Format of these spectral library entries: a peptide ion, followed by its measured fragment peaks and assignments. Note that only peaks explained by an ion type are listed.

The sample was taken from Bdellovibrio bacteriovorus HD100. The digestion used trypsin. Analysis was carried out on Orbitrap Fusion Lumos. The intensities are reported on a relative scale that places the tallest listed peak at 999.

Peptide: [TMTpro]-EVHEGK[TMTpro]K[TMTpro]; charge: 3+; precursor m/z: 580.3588
305.215 439 whole tag
434.257 999 b1
451.320 649 y1
470.822 503 y3^2
533.325 750 b2
535.347 349 y4^2
603.875 706 y5^2
644.880 258 b6^2
653.410 425 y6^2
670.384 383 b3
799.421 545 b4
856.451 176 b5
940.646 240 y3
1069.688 239 y4
How sure: 99%

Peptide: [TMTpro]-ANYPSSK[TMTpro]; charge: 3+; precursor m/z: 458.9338
136.076 437 Y immonium
305.214 234 whole tag
348.256 114 a1
361.721 46 y4^2
376.251 271 b1
451.320 319 y1
462.298 131 a2
490.294 999 b2
538.351 298 y2
625.377 462 y3
653.357 338 b3
722.435 131 y4
How sure: 99%

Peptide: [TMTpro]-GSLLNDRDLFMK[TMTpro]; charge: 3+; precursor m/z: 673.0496
305.214 612 whole tag
451.319 999 y1
557.323 874 y6^2
562.354 316 b3
582.360 462 y2
588.317 365 b8^2
675.437 294 b4
718.395 256 b10^2
729.428 252 y3
828.458 276 y11^2
842.512 264 y4
1158.609 239 b8-17
How sure: 99%